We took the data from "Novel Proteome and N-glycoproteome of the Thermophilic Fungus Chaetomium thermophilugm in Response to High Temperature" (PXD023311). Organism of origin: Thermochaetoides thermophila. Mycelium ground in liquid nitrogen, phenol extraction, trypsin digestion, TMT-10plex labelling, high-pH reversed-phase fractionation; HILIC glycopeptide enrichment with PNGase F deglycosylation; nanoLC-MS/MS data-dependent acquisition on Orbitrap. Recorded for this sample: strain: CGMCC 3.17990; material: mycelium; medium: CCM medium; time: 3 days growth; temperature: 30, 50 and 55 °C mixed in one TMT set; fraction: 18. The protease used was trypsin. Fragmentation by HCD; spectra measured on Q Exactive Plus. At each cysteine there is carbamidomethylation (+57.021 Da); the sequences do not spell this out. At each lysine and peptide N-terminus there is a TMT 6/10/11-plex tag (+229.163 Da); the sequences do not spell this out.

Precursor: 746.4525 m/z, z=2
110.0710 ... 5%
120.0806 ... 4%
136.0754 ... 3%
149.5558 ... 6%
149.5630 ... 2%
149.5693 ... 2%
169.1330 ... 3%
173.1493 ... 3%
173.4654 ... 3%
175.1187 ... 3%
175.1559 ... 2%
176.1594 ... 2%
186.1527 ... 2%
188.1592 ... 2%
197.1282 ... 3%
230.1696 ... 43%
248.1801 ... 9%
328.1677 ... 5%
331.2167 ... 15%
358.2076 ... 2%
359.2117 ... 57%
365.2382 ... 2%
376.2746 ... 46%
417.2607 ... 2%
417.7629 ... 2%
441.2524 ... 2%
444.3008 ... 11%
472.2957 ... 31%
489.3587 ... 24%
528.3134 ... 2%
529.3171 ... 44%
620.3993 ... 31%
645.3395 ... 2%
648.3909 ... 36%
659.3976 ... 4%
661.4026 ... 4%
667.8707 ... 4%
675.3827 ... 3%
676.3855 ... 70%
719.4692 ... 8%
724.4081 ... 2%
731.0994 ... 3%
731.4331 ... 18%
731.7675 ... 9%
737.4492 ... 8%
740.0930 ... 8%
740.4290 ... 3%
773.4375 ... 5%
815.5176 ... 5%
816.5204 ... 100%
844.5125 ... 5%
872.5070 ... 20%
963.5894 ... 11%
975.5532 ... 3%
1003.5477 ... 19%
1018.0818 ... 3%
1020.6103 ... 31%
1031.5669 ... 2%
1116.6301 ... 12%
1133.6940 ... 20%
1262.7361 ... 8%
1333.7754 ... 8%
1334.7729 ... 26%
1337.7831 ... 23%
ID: EIGFPVMIK [confident]
Modifications: only the fixed ones
Elemental formula: C65[13C]8H120N12[15N]2O16S
Calculated mass: 1490.8937 Da
Matched intensity: 78%
Bond coverage: 8 of 8
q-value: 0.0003
From protein: Acetyl-CoA carboxylase-like protein (CTHT_0021690, G0S3L5)
Protein positions: 242-250
Measured neutral mass: 1490.890 Da
Order not fixed by the main ion series: none
Annotation: 120.0806 [imm F], 169.1330 [PV-CO internal], 197.1282 [PV internal], 230.1696 [tag ion], 328.1677 [PVM internal], 331.2167 [a1], 359.2117 [b1], 376.2746 [y1], 441.2524 [PVMI internal], 444.3008 [a2], 472.2957 [b2], 489.3587 [y2], 529.3171 [b3], 620.3993 [y3], 648.3909 [a4], 676.3855 [b4], 719.4692 [y4], 737.4492 [precursor-H2O^2], 773.4375 [b5], 816.5204 [y5], 844.5125 [a6], 872.5070 [b6], 963.5894 [y6], 975.5532 [a7], 1003.5477 [b7], 1020.6103 [y7], 1116.6301 [b8], 1133.6940 [y8]